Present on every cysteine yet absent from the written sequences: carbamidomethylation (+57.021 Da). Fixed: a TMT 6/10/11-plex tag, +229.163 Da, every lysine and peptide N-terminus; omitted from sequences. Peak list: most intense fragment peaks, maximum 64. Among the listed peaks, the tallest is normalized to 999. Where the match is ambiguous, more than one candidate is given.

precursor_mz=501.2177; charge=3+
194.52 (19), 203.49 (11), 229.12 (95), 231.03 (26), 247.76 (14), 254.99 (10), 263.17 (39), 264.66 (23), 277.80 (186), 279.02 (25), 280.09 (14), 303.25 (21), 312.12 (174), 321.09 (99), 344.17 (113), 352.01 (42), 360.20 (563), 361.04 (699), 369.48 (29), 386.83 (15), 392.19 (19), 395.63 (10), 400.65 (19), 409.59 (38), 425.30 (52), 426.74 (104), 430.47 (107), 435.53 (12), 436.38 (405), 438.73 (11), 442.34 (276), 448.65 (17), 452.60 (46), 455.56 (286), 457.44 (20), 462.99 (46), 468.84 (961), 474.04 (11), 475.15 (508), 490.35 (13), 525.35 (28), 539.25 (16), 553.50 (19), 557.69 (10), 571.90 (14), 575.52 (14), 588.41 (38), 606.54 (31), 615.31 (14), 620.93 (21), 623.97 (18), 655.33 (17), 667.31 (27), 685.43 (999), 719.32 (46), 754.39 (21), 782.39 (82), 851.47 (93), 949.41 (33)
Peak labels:
425.30	y3
588.41	y4
685.43	y5
426.74	y6 2+
949.41	y7
475.15	y7 2+
620.93	b7 2+
754.39	y6-H3PO4
851.47	y7-H3PO4
455.56	b2-H3PO4
719.32	b4-H3PO4
360.20	b4-H3PO4 2+
525.35	a2
468.84	parent-H3PO4 3+
Proposed sequence: RS[Phospho]PS[Phospho]PYYSR, 95%
Modified residues: phosphorylation on S2 and phosphorylation on S4
Elemental formula: C57[13C]4H95N16[15N]O23P2
Monoisotopic mass: 1500.6367 Da
Matched intensity: 56%
Bonds covered: 6 of 8

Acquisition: Source species: Homo sapiens. Sample details: strain: HEK293T; material: cells; extract: phosphopeptide enrichment (Fe-NTA); fraction: 3. Protease for the digest: trypsin. Instrument: Orbitrap Fusion Lumos, CID. Fragments were measured at unit resolution, so match them within 0.5 m/z.